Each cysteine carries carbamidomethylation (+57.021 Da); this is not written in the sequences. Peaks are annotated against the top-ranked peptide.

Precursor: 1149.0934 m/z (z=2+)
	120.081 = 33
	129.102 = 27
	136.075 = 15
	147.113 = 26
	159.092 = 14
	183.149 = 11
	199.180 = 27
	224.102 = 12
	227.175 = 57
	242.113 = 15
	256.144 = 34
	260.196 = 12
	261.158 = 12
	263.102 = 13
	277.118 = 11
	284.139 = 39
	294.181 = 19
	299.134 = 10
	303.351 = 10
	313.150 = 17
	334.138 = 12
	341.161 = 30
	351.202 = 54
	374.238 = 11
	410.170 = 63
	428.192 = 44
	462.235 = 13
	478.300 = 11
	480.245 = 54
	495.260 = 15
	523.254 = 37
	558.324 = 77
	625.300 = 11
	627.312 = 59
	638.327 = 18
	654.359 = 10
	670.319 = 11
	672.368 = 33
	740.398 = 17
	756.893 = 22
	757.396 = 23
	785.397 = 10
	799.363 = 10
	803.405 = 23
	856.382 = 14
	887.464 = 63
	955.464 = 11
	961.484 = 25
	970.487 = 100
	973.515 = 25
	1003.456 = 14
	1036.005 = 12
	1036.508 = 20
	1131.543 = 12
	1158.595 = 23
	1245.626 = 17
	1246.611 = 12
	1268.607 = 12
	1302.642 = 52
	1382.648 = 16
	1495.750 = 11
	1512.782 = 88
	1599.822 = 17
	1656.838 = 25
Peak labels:
ion	m/z
y1 +K	147.113
y2 +L	260.196
y3 +N	374.238
y5 +PS	558.324
y6 +N	672.368
y7 +M	803.405
y9 +GL	973.515
y11 +GQ	1158.595
y12 +S	1245.626
y13 +G	1302.642
y15 +PI	1512.782
y15 2+	756.893
y16 +S	1599.822
y17 +G	1656.838
y19 2+ +PW	970.487
y20 2+ +M	1036.005
b2 +IL	227.175
b7	785.397
y1-H2O	129.102
y6-H2O	654.359
y15-NH3	1495.750
y19-H2O 2+	961.484
a2	199.180
internal GSP-H2O	224.102
internal GSP	242.113
internal PW-CO	256.144
internal PW	284.139
internal NPS	299.134
internal PWG	341.161
internal PWGS	428.192
internal PWGSPI	638.327
imm W	159.092
y15 2+ isotope	757.396
y20 2+ isotope	1036.508
Suggested sequence: ILMPWGSPIGSGQGLMNPSNLK
Confidence: very high, 99%
Elemental formula: C102H165N27O29S2 | Precursor error: +0.6 ppm | Backbone bonds with an ion: 15 of 21 | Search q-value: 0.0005 | Order taken from the database: P4-W5, P8-I9, G12-Q13, G14-L15, P18-S19

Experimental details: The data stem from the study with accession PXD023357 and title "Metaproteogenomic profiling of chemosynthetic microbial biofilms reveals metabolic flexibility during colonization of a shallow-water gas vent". Conditions of this sample: organism: microbial mat metagenome (Epsilon- and Gammaproteobacteria); material: filamentous microbial biofilm; setting: shallow-water marine gas vent, about 3 m depth; extract: total protein, Laemmli buffer and urea, in-gel trypsin digest; method: label-free nanoLC-MS/MS, C18, Q Exactive HF, data-dependent acquisition. Digestion enzyme: trypsin.